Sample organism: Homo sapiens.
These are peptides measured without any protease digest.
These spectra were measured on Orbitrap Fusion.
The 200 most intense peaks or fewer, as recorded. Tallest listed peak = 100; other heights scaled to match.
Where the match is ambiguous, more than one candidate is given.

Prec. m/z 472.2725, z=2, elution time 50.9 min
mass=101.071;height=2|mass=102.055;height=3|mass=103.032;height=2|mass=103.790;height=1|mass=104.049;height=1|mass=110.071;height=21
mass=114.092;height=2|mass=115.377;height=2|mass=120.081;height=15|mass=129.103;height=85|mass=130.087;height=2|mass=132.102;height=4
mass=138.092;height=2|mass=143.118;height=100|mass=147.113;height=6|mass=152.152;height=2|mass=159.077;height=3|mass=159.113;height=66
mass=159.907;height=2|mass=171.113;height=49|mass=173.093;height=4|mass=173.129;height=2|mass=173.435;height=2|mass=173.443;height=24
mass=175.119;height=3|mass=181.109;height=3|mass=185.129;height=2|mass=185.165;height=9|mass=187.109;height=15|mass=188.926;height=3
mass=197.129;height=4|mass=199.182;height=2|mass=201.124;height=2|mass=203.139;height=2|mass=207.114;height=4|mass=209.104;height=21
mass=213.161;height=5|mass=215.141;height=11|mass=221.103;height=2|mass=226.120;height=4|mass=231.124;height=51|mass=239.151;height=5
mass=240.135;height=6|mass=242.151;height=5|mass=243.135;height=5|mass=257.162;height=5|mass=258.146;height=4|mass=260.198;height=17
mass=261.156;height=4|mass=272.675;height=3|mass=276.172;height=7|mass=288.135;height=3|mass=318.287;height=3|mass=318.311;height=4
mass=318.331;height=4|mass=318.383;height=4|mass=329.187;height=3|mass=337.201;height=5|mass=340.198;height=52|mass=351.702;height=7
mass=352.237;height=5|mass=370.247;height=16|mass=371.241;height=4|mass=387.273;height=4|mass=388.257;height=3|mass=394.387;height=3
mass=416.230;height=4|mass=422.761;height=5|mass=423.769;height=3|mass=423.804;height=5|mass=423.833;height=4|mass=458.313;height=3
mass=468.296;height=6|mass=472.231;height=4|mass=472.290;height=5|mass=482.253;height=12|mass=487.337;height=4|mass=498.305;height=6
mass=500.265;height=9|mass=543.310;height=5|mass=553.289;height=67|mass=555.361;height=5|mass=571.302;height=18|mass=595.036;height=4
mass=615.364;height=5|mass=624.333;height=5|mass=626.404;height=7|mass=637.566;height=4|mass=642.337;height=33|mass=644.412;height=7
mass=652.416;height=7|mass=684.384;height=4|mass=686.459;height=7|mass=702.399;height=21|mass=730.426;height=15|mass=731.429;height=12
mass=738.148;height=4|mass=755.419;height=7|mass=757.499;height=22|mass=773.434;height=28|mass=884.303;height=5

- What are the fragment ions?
  - 132.10: y1 +L
- 203.14: y2 +A
- 340.20: y3 +H
- 468.30: y4 +K
- 615.36: y5 +F
- 702.40: y6 +S
- 351.70: y6++
- 773.43: y7 +A
- 171.11: b2 +AV
- 242.15: b3 +A
- 329.19: b4 +S
- 114.09: y1-H2O
- 185.13: y2-H2O
- 684.38: y6-H2O
- 755.42: y7-H2O
- 143.12: a2
- 240.14: internal VAS-H2O
- 258.15: internal VAS
- 337.20: internal KHA
- 500.27: internal SFKH
- 110.07: imm H
- 120.08: imm F

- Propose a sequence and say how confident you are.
  AVASFKHAL
Confidence in the match: firm
Could also be: none in contention

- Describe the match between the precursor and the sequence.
  The theoretical m/z is 472.2716, which gives an error of +1.8 ppm.

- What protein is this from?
  Survival motor neuron protein (SMN1, Q16637), residues 46 to 54.